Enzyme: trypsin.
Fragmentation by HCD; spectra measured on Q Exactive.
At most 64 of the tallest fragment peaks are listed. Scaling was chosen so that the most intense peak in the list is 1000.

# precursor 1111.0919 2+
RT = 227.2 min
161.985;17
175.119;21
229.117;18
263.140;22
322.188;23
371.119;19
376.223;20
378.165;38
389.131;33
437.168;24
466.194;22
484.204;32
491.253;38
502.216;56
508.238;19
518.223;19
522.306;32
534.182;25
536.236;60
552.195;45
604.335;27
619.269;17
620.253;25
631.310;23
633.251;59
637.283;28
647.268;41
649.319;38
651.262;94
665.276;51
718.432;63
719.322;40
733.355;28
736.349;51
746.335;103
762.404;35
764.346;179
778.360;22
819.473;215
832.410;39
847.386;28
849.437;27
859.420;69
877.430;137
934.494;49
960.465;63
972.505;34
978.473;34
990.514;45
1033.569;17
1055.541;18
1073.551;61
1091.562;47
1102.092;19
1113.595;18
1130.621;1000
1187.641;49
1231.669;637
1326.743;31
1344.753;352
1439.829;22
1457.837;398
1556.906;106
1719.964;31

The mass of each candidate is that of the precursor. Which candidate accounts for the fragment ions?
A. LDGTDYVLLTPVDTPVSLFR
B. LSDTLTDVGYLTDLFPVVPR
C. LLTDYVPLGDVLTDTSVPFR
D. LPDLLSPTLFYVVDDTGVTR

Result: A, LDGTDYVLLTPVDTPVSLFR. The counts of b and y ions that match are 20 for A, 1 for B, 2 for C and 1 for D.

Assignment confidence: very strong, 99%
Peaks accounted for:
y_1	175.119
b_2	229.117
internal YV	263.140
y_2	322.188
internal YVL	376.223
internal DYV	378.165
internal DGTD	389.131
internal GTDY	437.168
b_5-H2O	484.204
internal DYVL	491.253
b_5	502.216
y_4	522.306
a_6	637.283
b_6-H2O	647.268
b_6	665.276
y_6	718.432
a_7	736.349
b_7-H2O	746.335
b_7	764.346
y_7	819.473
a_8	849.437
b_8-H2O	859.420
b_8	877.430
y_8	934.494
b_9-H2O	972.505
b_9	990.514
y_9	1033.569
b_10-H2O	1073.551
b_10	1091.562
prec-H2O++	1102.092
y_10-NH3	1113.595
y_10	1130.621
y_11	1231.669
y_12-H2O	1326.743
y_12	1344.753
y_13-H2O	1439.829
y_13	1457.837
y_14	1556.906
y_15	1719.964